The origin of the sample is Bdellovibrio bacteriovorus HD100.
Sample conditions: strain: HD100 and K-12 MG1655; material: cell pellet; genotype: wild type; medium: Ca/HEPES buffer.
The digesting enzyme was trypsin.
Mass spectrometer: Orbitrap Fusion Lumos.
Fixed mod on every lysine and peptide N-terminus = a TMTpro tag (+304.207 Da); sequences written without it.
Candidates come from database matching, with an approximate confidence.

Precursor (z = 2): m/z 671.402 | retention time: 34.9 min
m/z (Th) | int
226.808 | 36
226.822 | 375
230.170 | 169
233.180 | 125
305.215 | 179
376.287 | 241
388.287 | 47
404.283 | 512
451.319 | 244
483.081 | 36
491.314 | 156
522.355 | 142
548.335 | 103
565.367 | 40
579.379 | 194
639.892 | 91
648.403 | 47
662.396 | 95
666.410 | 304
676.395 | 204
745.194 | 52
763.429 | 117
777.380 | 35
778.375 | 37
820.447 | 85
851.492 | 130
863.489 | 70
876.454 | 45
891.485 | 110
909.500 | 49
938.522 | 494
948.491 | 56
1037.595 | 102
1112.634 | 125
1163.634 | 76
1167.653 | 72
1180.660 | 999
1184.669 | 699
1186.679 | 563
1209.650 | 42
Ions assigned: 451.319 -> y1 +K | 522.355 -> y2 +A | 579.379 -> y3 +G | 666.410 -> y4 +S | 851.492 -> y6 +GQ | 938.522 -> y7 +S | 404.283 -> b1 +V | 491.314 -> b2 +S | 548.335 -> b3 +G | 676.395 -> b4 +Q | 763.429 -> b5 +S | 820.447 -> b6 +G | 891.485 -> b7 +A | 648.403 -> y4-H2O | 376.287 -> a1 | 863.489 -> a7 | 662.396 -> prec-H2O(2+) | 305.215 -> whole tag
Possible identities:
1. VSGQSGAK (99%)
Modifications: only the fixed ones; Bonds covered: 7 of 7; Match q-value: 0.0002; Observed mass: 1340.789 Da; Order not fixed by the main ion series: none